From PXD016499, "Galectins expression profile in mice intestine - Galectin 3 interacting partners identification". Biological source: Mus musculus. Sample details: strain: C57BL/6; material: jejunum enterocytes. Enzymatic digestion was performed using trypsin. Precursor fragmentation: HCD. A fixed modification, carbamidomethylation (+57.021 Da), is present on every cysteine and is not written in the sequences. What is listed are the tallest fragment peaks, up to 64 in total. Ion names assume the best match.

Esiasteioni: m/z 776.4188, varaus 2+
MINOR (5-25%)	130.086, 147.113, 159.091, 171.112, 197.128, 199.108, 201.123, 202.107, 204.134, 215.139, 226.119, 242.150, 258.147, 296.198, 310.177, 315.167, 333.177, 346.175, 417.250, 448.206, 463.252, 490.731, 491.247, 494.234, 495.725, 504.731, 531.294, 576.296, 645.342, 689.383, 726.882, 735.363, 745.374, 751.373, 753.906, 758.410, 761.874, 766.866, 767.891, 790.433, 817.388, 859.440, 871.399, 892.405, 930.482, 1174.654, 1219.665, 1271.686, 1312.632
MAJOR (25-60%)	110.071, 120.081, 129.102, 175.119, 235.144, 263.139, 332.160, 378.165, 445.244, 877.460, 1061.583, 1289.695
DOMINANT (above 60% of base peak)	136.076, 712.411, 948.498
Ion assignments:
y1 +K: 147.113
y2 +G: 204.134
y3 +E: 333.177
y4 +D: 448.206
y5 +K: 576.296
y6 +L: 689.383
y7 +T: 790.433
y8 +S: 877.460
y9 +A: 948.498
y10 +L: 1061.583
y10(2+): 531.294
y11 +I: 1174.654
y12 +S(fo): 1289.695
y12(2+): 645.342
y13(2+) +Y: 726.882
b2 +VY: 263.139
b3 +S(fo): 378.165
b4 +I: 491.247
b11: 1219.665
y1-H2O: 129.102
y1-NH3: 130.086
y3-H2O: 315.167
y9-H2O: 930.482
y12-H2O: 1271.686
a2: 235.144
a4: 463.252
int(TL-H2O): 197.128
int(TL): 215.139
immonium Y: 136.076
Best hit: VYS(fo)ILASTLKDEGK
Assignment confidence: good
Runners-up: -
Calculated monoisotopic mass: 1550.8192 Da
Precursor mass error: +2.5 ppm
Bonds covered: 13 of 13
Species: Mus musculus
Order taken from the database: none